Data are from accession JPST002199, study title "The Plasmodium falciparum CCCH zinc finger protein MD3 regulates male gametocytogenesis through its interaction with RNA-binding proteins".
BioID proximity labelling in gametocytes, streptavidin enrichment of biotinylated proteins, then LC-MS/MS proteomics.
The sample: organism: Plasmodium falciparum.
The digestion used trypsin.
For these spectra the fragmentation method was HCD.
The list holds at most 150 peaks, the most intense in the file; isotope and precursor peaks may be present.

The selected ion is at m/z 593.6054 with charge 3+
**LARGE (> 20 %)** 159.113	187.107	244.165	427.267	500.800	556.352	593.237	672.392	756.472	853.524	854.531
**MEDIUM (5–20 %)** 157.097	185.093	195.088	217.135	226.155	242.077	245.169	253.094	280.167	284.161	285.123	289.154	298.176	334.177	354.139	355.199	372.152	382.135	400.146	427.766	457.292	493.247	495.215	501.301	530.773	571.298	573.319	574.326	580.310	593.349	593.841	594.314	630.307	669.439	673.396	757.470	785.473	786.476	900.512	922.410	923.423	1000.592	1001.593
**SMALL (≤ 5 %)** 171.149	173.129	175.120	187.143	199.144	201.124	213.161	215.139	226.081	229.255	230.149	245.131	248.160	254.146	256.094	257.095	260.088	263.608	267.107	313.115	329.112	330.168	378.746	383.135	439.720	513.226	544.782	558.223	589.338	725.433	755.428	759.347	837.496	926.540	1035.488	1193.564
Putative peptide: QNDDISALYEHMNTK (prob. 90%)
Mods: none
Molecular formula: C74H115N21O28S
Monoisotopic mass: 1777.7941 Da
Error: +0.1 ppm
Share of listed intensity explained: 4%
Cleavages seen: 7 of 14
Residues the ladder does not order: Q1-I5, S6-A7, M12-N13, T14-K15
Peak identities:
b2-NH3 226.081
y2-H2O 230.149
y2 248.160
y4 493.247
y5 630.307
y6 759.347
y7 922.410
y8 1035.488
y10 1193.564
Probable co-eluting peptide: SVFPSIVGRPK [z=2] - b2 187.107, y2 244.165, b3 334.177, y4 457.292, y6 669.439, y7 756.472, y8 853.524, y9 1000.592